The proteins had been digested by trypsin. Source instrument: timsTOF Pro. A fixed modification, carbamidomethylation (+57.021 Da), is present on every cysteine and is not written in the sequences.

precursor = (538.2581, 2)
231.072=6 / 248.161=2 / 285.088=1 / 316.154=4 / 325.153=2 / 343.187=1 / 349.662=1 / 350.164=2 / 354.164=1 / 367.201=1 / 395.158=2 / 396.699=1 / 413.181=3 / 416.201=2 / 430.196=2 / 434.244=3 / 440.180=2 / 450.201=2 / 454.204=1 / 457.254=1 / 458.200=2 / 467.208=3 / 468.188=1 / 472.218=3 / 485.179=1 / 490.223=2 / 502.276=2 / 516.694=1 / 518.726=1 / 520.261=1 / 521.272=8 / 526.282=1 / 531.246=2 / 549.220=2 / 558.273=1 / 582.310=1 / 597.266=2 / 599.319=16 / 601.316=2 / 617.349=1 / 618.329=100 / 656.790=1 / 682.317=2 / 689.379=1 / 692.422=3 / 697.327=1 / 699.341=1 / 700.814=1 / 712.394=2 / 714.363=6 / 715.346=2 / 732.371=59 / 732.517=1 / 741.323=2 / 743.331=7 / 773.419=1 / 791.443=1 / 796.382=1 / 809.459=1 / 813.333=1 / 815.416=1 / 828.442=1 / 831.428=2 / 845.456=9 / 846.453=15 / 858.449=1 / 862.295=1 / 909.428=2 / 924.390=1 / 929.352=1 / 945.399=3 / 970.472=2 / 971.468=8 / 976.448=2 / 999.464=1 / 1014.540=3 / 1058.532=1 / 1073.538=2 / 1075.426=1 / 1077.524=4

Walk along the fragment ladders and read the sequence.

Neutral mass 1074.502 Da (precursor m/z 538.2581, 2+).

y-ion ladder, read starting at the C-terminus, from H2O plus a proton (19.018):
y2 248.161: +229.143 = a gap that may be K + T (this step gives no order)
y3 434.244: +186.083 = W
y4 521.272: +87.028 = S
y5 618.329: +97.057 = P
y6 732.371: +114.042 = N
y7 845.456: +113.085 = L/I
End of the y ladder to MH+: 230.05 = perhaps D + D

That gives {230.05}LNPSW{229.143}; these steps do not settle the rest. L is written for L/I.

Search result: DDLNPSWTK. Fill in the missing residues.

- DD: calculated 230.054, observed 230.05
- TK: calculated 229.143, observed 229.143
Calculated mass 1074.498 Da; observed 1074.502 Da.

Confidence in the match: firm, 99%
Assignments: y5 = 618.329; y6 = 732.371; y7 = 845.456; y4 = 521.272; y6-H2O = 714.363; a3 = 316.154; internal PSWT = 472.218; y3 = 434.244; y6-NH3 = 715.346; y2 = 248.161; b4-H2O = 440.180